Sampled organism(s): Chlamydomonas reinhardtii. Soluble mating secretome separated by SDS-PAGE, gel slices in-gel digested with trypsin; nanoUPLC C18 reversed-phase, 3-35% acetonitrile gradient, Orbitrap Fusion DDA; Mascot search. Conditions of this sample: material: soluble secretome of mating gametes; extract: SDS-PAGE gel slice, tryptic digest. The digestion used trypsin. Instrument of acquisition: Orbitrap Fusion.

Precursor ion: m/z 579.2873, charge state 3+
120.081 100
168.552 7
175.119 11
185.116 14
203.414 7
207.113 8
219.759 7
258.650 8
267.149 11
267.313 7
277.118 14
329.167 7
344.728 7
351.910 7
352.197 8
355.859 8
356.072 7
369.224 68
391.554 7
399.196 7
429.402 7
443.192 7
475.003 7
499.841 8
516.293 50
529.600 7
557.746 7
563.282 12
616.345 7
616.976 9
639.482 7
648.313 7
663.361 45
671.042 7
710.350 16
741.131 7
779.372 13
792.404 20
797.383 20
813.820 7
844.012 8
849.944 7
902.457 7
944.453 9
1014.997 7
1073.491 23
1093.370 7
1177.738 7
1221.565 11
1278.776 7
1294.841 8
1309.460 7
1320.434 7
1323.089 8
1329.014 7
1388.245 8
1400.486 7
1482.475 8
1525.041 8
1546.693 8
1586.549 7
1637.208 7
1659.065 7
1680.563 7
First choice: KGETFFSFEFFPPR [0.99]
Modifications: none | Molecular formula: C86H114N18O21 | Error: -0.3 ppm | Cleavages seen: 8 of 13 | Organism: Chlamydomonas reinhardtii | Measured neutral mass: 1734.840 Da | Residues whose order the peaks leave open: K1-F5
Identified fragments:
ion	m/z
y1	175.119
y3	369.224
y3++	185.116
y4	516.293
y4++	258.650
y5	663.361
y6	792.404
b5	563.282
b6	710.350
b7	797.383
b7++	399.196
b8	944.453
b9	1073.491
y3-NH3	352.197
b7-H2O	779.372
internal-FE	277.118
Imm-F	120.081